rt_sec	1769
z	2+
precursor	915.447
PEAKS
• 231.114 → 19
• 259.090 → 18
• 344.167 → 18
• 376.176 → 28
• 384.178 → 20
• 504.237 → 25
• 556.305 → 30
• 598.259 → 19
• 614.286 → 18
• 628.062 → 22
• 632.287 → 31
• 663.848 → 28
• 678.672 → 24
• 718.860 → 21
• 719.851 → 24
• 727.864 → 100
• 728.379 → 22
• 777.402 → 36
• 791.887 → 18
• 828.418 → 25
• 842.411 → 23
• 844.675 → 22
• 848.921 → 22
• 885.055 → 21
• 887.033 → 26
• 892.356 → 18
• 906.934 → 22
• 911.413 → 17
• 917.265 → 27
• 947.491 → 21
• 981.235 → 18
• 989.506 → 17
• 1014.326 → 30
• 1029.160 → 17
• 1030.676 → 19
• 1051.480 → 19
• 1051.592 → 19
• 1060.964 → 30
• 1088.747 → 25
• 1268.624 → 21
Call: SLEDLNRQLEQQVEE [90%]
PTMs: none; Chemical formula: C75H124N22O31; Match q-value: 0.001; Observed mass: 1828.879 Da
Fragment annotation: 727.86 (b12++) | 777.40 (b13++) | 632.29 (y5) | 376.18 (y3) | 663.85 (b11++) | 504.24 (y4) | 828.42 (b7) | 906.93 (p-NH3++) | 718.86 (b12-H2O++) | 614.29 (y5-H2O) | 259.09 (y2-H2O)

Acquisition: Derived from Mus musculus. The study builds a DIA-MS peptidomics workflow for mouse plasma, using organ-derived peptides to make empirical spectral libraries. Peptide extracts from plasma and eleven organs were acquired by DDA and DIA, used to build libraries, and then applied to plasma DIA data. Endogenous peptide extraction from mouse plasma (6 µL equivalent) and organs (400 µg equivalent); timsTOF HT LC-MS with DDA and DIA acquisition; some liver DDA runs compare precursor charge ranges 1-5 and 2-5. Sample details: material: plasma; extract: endogenous peptide extract. The peptides were measured without protease digestion. Tandem mass spectra were obtained on timsTOF HT.